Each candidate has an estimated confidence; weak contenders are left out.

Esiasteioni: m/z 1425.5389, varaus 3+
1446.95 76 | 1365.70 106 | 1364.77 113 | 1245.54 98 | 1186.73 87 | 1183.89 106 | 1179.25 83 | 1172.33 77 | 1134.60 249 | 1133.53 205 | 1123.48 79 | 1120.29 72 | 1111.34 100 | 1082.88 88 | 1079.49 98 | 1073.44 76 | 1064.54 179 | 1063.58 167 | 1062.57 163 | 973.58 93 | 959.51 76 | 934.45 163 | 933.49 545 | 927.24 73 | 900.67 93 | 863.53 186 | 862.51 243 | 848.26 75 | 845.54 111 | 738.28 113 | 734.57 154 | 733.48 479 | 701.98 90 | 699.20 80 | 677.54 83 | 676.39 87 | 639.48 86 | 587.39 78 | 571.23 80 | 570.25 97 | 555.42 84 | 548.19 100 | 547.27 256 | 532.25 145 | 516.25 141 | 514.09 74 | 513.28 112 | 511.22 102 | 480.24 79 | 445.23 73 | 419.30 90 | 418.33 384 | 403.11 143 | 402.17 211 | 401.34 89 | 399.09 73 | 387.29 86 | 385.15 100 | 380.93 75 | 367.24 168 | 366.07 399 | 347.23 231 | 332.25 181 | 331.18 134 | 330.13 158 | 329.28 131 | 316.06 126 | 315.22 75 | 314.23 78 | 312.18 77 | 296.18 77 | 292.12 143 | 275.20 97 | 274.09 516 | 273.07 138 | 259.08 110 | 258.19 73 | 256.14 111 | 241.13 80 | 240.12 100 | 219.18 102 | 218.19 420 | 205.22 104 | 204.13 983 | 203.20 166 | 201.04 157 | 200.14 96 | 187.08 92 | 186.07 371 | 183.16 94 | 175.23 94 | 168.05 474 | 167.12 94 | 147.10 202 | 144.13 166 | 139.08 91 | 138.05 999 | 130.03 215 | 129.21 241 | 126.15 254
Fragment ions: nothing assigned
Matches: no reliable match
Measured neutral mass: 4273.595 Da

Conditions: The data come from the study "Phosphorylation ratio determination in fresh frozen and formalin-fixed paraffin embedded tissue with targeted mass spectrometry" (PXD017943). This sample is of Homo sapiens origin. The sample: material: fresh frozen brain tissue; clinical group: normal brain. The instrument in this experiment was Orbitrap Fusion Lumos. Fragments were measured at unit resolution, so match them within 0.5 m/z.